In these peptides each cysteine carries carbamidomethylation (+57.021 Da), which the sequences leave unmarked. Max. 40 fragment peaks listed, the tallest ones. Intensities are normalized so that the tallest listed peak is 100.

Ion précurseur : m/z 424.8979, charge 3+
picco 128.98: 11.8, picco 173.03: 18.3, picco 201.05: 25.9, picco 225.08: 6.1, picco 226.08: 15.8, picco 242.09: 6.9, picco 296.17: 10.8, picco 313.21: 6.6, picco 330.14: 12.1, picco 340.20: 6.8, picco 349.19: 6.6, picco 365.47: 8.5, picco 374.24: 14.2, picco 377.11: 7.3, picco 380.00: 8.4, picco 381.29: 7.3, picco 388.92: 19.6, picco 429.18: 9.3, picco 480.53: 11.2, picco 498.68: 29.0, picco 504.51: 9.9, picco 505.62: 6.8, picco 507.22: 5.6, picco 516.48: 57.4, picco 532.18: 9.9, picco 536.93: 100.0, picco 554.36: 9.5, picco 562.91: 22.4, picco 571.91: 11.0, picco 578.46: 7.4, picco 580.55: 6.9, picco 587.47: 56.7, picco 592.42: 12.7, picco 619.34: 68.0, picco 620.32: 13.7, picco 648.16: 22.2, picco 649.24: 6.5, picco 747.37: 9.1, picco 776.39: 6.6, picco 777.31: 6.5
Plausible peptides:
  VTIDPKSDRLE: 99%
Chemical formula: C54H93N15O20
Calculated monoisotopic mass: 1271.6721 Da
Error: -0.2 ppm
Explained intensity: 53%
Observed mass: 1271.672 Da
Order not shown by the fragments: D8-R9, L10-E11
Peak labels: y9^2 (536.93), y5 (619.34), y10^2 (587.47), b2 (201.05), a2 (173.03), y6^2 (374.24), y5+i (620.32), y8^2 (480.53), b3-H2O (296.17), y4 (532.18), b10-H2O^2 (554.36), b4 (429.18), y6 (747.37), y10-H2O^2 (578.46), b9^2 (507.22)

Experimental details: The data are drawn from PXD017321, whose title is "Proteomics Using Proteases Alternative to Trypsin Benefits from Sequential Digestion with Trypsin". The sample was taken from Schizosaccharomyces pombe OY26. Conditions of this sample: strain: oy26; material: whole cell lysate; extract: in-gel digest with GluC. Digestion: Glu-C. Mass spectrometer: LTQ Orbitrap Elite. Fragmentation method: CID. Fragment tolerance: 0.5 m/z.